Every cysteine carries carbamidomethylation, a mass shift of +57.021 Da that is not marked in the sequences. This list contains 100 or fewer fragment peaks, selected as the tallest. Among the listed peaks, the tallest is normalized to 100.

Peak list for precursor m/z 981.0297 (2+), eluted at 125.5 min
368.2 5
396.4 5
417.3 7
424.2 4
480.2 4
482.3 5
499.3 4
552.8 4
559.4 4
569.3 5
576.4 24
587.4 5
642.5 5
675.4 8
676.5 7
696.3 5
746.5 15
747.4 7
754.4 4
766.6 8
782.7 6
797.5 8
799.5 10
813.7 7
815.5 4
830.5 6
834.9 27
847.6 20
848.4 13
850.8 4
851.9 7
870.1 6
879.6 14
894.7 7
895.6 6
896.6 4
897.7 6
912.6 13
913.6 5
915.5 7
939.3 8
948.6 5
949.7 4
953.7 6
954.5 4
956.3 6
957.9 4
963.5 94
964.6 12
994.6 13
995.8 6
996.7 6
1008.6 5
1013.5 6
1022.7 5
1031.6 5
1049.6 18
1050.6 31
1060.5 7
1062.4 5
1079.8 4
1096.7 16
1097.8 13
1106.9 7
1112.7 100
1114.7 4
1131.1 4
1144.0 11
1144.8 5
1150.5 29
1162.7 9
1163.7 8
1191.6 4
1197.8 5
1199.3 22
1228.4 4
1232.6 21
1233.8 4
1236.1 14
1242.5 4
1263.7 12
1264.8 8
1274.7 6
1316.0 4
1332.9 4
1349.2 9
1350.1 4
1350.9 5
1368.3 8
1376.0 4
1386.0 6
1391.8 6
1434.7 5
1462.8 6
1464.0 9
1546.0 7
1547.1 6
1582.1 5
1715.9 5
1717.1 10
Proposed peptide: SVQAIAQTLTTTAVCGLAR
How sure: firm
Modifications: only the fixed ones
Molecular formula: C82H145N25O28S
Monoisotopic mass: 1960.0412 Da
Mass error: +1.9 ppm
Bonds covered: 11 of 18
Source protein: 2-isopropylmalate synthase (leuA, A6QIQ3)
Position in protein: 57-75
Species: Staphylococcus aureus
Observed mass: 1960.045 Da
Peak annotations: 576.4 = y5; 675.4 = y6; 746.5 = y7; 847.6 = y8; 948.6 = y9; 1049.6 = y10; 1162.7 = y11; 1263.7 = y12; 1391.8 = y13; 1462.8 = y14; 499.3 = b5; 799.5 = b8; 912.6 = b9; 1013.5 = b10; 1114.7 = b11; 1386.0 = b14; 1546.0 = b15; 559.4 = y5-NH3; 830.5 = y8-NH3; 1031.6 = y10-H2O; 1144.8 = y11-H2O; 368.2 = b4-H2O; 482.3 = b5-NH3; 996.7 = b10-NH3; 1096.7 = b11-H2O; 1197.8 = b12-H2O; 747.4 = y7 isotope; 913.6 = b9 isotope; 1097.8 = b11-H2O isotope; 1163.7 = y11 isotope; 1264.8 = y12 isotope; 1547.1 = b15 isotope

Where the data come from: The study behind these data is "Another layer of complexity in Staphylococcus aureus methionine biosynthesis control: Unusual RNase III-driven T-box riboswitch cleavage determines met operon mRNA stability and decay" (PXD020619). In terms of species, the sample is from Staphylococcus aureus subsp. aureus str. Newman. Proteolysis was carried out with trypsin. Peptides were fragmented with CID. The fragment scans are low resolution (about ±0.5 m/z).